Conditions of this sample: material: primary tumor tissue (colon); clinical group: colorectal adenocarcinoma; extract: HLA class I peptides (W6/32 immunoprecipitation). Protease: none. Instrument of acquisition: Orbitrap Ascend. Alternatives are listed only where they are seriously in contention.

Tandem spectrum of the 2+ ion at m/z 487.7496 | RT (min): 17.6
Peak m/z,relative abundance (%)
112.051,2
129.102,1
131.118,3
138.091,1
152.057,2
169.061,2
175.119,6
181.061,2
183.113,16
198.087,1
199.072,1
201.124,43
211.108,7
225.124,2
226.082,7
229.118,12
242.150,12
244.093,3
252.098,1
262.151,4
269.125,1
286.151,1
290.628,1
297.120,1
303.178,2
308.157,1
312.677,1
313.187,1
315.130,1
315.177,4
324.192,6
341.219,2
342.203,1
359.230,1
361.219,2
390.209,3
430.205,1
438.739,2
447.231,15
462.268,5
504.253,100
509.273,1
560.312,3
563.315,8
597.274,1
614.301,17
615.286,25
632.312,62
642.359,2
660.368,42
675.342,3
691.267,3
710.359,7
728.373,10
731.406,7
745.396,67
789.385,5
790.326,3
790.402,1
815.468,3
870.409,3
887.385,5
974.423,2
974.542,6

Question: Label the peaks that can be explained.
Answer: 175.119 is y1+ +R, 262.151 is y2+ +S, 361.219 is y3+ +V, 462.268 is y4+ +T, 563.315 is y5+ +T, 660.368 is y6+ +P, 731.406 is y7+ +A, 244.093 is b2+ +EN, 315.130 is b3+ +A, 642.359 is y6-H2O+, 226.082 is b2-H2O+, 297.120 is b3-H2O+

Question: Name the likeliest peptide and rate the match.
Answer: ENAPTTVSR
ID confidence: 99%
Could also be: none close
Apparently also in the isolation window: EVLQGGSQR, 2+, precursor 487.26. Ions: 229.118 is b2+, 303.178 is y2+, 342.203 is b3+, 390.209 is y3+, 447.231 is y4+, 504.253 is y5+, 632.312 is y6+, 745.396 is y7+